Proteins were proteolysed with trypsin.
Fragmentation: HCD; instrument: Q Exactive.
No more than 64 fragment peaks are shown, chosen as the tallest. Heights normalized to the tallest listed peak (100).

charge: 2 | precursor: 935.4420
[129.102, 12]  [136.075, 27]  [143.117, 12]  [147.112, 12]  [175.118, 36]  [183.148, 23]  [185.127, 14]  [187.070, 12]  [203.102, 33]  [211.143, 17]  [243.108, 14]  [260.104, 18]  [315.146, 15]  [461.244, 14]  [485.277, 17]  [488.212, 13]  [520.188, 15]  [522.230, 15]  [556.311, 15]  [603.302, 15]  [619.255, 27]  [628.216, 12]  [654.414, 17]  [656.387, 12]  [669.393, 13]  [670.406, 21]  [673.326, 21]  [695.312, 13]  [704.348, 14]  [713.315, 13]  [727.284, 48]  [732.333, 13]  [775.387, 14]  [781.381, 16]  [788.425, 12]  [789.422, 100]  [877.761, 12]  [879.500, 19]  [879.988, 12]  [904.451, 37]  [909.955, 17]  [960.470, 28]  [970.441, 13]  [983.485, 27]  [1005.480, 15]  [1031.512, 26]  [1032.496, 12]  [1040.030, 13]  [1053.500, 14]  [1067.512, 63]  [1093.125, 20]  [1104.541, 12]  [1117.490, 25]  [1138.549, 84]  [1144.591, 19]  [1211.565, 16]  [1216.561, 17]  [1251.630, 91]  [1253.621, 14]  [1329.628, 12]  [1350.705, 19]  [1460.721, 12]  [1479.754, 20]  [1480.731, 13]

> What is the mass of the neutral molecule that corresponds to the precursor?
In daltons, 1868.869, from (m/z − 1.00728) × 2.

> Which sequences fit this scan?
AMGMEVIAYDPFIAADR
Match confidence: very strong

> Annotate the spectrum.
789.422 -> y7, 1251.630 -> y11, 1138.549 -> y10, 1067.512 -> y9, 904.451 -> y8, 175.118 -> y1, 619.255 -> b6, 136.075 -> Imm-Y, 1479.754 -> y13, 1350.705 -> y12, 260.104 -> b3, 520.188 -> b5, 704.348 -> a7, 732.333 -> b7